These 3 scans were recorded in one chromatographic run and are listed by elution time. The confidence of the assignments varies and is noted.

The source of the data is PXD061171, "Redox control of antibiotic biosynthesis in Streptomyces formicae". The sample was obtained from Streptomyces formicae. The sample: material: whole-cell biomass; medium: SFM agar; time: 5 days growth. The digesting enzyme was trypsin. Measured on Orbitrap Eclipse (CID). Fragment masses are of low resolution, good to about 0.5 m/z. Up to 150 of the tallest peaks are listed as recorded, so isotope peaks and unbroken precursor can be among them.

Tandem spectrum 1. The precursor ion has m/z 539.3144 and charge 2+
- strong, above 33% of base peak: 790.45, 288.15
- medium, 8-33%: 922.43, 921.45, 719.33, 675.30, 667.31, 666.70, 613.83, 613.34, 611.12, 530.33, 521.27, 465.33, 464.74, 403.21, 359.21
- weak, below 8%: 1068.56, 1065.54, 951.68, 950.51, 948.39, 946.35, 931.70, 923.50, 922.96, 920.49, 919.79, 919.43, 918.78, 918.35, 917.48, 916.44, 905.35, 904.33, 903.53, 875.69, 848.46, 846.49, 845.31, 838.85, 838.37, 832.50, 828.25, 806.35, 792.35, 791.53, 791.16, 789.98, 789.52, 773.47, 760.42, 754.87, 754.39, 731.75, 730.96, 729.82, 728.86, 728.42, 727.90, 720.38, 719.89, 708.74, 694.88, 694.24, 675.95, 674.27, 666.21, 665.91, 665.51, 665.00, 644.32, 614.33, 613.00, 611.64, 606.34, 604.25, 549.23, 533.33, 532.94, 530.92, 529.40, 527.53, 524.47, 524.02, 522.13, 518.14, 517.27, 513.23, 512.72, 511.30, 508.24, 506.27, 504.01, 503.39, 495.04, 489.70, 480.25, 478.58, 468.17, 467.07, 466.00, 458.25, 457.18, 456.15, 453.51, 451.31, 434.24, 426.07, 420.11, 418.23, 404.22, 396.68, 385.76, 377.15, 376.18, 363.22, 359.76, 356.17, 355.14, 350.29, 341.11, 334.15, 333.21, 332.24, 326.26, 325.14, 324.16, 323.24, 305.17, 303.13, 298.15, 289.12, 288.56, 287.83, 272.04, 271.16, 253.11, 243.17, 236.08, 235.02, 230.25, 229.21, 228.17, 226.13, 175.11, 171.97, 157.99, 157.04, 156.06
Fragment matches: 175.11 (y1); 288.15 (y2); 403.21 (y3); 518.14 (y4); 674.27 (y6); 404.22 (b1); 503.39 (b2); 675.30 (b4); 790.45 (b5); 903.53 (b6); 271.16 (y2-NH3); 530.33 (precursor-H2O^2+); 904.33 (b6 isotope)
First choice: [+304.2071]-VVGDDLR (favoured, 75%); or [+304.2071]-VEGEALR (outside chance, 5%)
More than one sequence is compatible with the scan.

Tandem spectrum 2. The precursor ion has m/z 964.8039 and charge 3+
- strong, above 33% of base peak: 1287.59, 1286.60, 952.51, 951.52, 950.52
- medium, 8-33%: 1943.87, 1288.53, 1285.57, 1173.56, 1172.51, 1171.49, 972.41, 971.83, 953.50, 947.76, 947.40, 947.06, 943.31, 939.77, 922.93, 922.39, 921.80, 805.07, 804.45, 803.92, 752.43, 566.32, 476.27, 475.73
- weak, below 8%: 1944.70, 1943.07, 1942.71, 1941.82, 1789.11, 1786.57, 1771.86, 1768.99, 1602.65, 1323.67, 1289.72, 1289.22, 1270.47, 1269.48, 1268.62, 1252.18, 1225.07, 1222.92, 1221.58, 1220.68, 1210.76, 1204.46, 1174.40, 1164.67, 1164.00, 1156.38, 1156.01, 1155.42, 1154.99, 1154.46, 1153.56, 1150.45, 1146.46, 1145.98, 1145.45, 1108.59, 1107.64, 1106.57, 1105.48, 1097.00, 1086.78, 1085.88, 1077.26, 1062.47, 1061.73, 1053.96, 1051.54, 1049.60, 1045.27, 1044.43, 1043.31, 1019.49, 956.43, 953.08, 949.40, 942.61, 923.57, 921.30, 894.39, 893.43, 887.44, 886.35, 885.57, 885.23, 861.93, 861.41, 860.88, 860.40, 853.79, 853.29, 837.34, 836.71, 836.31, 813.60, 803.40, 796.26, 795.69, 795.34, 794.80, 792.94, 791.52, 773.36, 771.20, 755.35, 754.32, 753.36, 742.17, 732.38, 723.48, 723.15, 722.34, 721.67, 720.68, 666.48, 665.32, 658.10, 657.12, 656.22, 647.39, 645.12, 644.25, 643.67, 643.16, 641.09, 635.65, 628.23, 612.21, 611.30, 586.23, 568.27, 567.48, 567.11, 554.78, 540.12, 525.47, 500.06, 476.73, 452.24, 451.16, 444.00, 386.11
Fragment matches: none
First choice: unassigned

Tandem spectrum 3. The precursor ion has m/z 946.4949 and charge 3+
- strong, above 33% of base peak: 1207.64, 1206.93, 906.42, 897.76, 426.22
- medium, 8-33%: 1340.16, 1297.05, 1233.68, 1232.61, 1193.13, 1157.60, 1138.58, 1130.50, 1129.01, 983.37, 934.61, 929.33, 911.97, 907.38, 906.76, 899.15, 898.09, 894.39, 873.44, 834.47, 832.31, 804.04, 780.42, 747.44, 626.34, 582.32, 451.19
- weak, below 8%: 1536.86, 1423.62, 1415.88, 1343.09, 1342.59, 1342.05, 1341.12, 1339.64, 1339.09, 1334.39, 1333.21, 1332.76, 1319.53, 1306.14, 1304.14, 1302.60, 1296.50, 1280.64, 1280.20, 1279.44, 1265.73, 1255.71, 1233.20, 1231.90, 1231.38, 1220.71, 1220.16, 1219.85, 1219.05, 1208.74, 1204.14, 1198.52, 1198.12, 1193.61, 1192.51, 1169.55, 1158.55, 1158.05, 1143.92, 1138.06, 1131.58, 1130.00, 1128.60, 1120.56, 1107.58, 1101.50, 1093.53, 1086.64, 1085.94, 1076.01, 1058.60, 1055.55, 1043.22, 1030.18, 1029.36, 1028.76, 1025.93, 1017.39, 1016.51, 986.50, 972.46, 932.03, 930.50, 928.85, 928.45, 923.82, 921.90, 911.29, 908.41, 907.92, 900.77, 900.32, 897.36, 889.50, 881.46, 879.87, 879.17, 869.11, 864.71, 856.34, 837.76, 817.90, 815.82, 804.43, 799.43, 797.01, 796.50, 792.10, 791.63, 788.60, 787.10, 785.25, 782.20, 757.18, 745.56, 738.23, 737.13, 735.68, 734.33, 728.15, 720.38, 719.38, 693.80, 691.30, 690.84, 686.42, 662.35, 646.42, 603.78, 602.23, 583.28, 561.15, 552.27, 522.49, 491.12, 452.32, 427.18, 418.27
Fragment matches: none
First choice: no reliable match